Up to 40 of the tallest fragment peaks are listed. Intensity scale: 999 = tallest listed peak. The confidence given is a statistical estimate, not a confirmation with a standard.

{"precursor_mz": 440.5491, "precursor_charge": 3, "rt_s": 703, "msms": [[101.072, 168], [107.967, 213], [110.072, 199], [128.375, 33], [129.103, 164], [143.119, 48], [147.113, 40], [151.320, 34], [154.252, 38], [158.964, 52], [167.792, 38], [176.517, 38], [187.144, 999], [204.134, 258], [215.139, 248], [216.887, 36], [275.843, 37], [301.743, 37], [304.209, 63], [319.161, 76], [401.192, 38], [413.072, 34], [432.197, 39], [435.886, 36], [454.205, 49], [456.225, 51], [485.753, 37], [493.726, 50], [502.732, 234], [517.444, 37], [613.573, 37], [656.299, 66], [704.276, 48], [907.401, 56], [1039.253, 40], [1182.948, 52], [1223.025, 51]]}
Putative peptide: TLTPGGHAEHDGK
Probability: 99%
Chemical formula: C55H86N18O20
Theoretical neutral mass: 1318.6266 Da
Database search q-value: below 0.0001
From protein: Cysteine-rich protein 2 (CRIP2, P52943)
Residues: 38-50
Observed mass: 1318.625 Da
Order not shown by the fragments: T1-L2, G5-H7, A8-E9
Marked peaks:
- 187.144: a(2)
- 204.134: y(2)
- 215.139: b(2)
- 502.732: y(10)^2
- 110.072: imm. H
- 129.103: y(1)-H2O
- 319.161: y(3)
- 656.299: y(6)
- 907.401: y(9)
- 456.225: y(4)
- 493.726: y(10)-H2O^2
- 454.205: y(9)^2
- 147.113: y(1)

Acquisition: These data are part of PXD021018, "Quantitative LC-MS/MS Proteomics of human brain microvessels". Origin (species): Homo sapiens. Recorded for this sample: material: brain microvessels; extract: tryptic peptides (FASP). Proteolytic enzyme: trypsin. Instrument used: Q Exactive HF. Fragmentation used: HCD.